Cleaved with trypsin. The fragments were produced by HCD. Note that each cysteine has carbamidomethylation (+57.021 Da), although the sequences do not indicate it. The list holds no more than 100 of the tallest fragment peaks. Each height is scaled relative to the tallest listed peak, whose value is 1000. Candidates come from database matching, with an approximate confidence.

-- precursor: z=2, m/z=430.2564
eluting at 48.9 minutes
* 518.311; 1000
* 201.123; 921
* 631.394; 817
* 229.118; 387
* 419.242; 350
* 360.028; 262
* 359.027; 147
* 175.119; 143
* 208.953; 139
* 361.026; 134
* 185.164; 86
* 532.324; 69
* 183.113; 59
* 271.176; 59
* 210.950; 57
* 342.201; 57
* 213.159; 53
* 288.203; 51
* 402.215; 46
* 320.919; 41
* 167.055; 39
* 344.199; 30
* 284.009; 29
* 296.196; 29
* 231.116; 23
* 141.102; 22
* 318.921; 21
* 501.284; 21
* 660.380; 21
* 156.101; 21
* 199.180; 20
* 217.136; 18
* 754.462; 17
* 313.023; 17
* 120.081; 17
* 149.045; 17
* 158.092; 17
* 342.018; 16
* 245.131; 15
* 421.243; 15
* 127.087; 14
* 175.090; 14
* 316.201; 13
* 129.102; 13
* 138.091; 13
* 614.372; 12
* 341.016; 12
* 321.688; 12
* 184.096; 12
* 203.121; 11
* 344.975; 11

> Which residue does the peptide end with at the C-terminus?
R, that is, arginine.

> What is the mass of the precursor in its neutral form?
Evaluating 2 × (m/z − 1.00728) gives 858.498 Da.

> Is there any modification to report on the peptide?
No modification to report.

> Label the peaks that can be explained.
  158.092 y1-NH3+
  175.119 y1+
  185.164 int(IV-CO)
  201.123 a2+
  203.121 int(VM-CO)
  213.159 int(IV)
  217.136 int(ML-CO)
  229.118 b2+
  231.116 int(VM)
  245.131 int(ML)
  271.176 y2-NH3+
  288.203 y2+
  316.201 y5++
  342.201 b3+
  344.199 int(IVM)
  402.215 y3-NH3+
  419.242 y3+
  501.284 y4-NH3+
  518.311 y4+
  614.372 y5-NH3+
  631.394 y5+

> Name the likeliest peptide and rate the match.
DLIVMLR
Est. probability: 0.99
Could also be: n/a